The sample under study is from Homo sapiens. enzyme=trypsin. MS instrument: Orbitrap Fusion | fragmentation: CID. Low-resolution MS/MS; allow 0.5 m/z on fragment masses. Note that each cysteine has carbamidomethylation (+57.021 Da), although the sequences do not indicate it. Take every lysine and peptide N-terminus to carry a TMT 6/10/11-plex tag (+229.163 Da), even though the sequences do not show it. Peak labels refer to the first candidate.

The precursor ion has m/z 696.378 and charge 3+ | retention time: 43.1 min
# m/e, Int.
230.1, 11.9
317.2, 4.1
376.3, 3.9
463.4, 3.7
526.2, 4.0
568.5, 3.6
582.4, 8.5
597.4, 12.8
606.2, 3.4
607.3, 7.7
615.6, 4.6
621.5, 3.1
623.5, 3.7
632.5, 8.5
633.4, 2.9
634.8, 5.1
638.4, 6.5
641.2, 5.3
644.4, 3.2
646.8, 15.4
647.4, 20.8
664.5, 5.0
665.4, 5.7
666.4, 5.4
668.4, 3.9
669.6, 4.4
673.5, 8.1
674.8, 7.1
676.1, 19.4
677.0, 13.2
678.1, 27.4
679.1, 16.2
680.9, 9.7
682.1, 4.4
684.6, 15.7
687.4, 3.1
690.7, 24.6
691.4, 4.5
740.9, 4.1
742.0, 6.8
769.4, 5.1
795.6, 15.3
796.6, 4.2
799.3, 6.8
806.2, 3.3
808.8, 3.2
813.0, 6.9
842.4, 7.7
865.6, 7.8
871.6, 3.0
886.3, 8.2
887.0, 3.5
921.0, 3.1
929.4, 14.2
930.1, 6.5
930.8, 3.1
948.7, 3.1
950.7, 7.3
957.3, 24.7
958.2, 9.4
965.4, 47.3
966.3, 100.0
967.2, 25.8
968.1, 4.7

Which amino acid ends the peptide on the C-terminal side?
K, lysine.

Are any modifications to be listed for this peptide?
None.

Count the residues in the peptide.
Its length is 14 residues.

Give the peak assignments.
607.3 = y4 | 795.6 = y6 +TS | 742.0 = y10++ | 842.4 = y12++ +SN | 886.3 = y13++ +S | 317.2 = b1 +S | 582.4 = b7++ | 646.8 = b8++ +E | 740.9 = b10++ +TS | 769.4 = b11++ +G | 813.0 = b12++ +S | 632.5 = y8-H2O++ | 690.7 = precursor-H2O+++ | 796.6 = y6 iso1

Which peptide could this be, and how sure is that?
SSSNSNKETSGSSK
Match confidence: 99%

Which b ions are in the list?
b1, b7, b8, b10, b11 and b12.

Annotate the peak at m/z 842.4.
The ion observed at m/z 842.4 is y12++. It represents the last 12 residues (SNSNKETSGSSK), charge 2+.

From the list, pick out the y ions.
y4, y6, y10, y12 and y13.

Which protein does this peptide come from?
AF4/FMR2 family member 4 (AFF4, Q9UHB7), residues 843 to 856.